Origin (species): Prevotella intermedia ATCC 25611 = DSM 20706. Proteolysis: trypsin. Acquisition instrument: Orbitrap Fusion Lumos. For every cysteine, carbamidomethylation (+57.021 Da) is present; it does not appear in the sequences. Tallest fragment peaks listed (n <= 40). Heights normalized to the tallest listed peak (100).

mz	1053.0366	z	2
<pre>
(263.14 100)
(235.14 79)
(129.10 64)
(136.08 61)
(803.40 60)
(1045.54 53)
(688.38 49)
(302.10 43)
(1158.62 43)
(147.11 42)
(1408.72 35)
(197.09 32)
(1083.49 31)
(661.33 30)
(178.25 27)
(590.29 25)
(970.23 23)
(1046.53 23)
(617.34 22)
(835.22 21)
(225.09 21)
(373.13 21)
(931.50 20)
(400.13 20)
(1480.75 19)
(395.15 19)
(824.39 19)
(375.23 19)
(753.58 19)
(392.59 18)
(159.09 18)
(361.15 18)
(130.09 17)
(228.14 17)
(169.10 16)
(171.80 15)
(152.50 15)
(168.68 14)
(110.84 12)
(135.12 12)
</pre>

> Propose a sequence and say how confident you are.
YVLSYASYINKDAAGGWVK (very high, 99%)

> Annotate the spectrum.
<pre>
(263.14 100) b2
(235.14 79) a2
(129.10 64) y1-18
(136.08 61) imm(Y)
(803.40 60) y8
(1045.54 53) y10
(688.38 49) y7
(302.10 43) n/a
(1158.62 43) y11
(147.11 42) y1
(1408.72 35) y13
(197.09 32) n/a
(1083.49 31) n/a
(661.33 30) n/a
(178.25 27) n/a
(590.29 25) n/a
(970.23 23) n/a
(1046.53 23) n/a
(617.34 22) y6
(835.22 21) n/a
(225.09 21) n/a
(373.13 21) n/a
(931.50 20) y9
(400.13 20) n/a
(1480.75 19) n/a
(395.15 19) n/a
(824.39 19) n/a
(375.23 19) n/a
(753.58 19) n/a
(392.59 18) n/a
(159.09 18) imm(W)
(361.15 18) n/a
(130.09 17) y1-17
(228.14 17) int(IN)
(169.10 16) n/a
(171.80 15) n/a
(152.50 15) n/a
(168.68 14) n/a
(110.84 12) n/a
(135.12 12) n/a
</pre>
Further peaks fit a co-eluting peptide: DGEAKDFFLMQYAGSNANK [z=2] - 302.10 [b3], 373.13 [b4], 590.29 [y6], 661.33 [y7], 824.39 [y8], 1083.49 [y10]